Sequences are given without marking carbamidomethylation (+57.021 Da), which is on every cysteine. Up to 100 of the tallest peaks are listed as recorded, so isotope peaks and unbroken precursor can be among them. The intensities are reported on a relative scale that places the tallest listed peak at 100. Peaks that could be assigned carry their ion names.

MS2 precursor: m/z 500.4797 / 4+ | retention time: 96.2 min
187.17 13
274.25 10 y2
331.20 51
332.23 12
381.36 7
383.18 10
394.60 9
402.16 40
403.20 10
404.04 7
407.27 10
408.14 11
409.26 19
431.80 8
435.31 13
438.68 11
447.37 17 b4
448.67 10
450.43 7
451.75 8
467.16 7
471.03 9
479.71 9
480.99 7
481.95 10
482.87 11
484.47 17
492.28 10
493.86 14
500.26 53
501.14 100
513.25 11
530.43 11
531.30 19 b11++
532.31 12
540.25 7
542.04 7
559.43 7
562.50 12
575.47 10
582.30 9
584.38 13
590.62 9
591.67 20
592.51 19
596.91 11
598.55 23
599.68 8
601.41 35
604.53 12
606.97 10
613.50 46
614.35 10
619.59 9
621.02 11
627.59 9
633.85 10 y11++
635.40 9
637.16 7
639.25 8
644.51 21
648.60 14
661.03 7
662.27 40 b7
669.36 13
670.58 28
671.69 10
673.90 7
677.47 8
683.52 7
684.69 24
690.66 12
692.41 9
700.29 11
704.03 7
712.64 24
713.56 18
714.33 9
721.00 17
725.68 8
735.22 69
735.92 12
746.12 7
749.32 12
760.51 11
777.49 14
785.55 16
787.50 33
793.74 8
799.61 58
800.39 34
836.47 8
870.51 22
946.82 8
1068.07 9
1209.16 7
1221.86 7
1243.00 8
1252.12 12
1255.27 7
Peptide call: MVSEGSAAGRDFAGMEEVR (0.90)
Modifications: none
Formula: C81H131N25O30S2
Precursor error: -1.9 ppm
Backbone bonds with an ion: 5 of 18
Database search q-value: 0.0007
Protein: Isoform 2 of 1-phosphatidylinositol 4,5-bisphosphate phosphodiesterase epsilon-1 (PLCE1, Q9P212-2)
Observed mass: 1997.890 Da
Residues whose order the peaks leave open: M1-E4, G5-A7, G9-D11, F12-E17, V18-R19

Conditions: Sample species: Homo sapiens. Conditions of this sample: strain: HEK293 Flp-In T-REx; material: centrosome-nucleus complexes; extract: streptavidin pull-down (BioID). Proteins were cut into peptides with trypsin. Data were collected with CID fragmentation on Orbitrap Fusion. Fragment masses are of low resolution, good to about 0.5 m/z.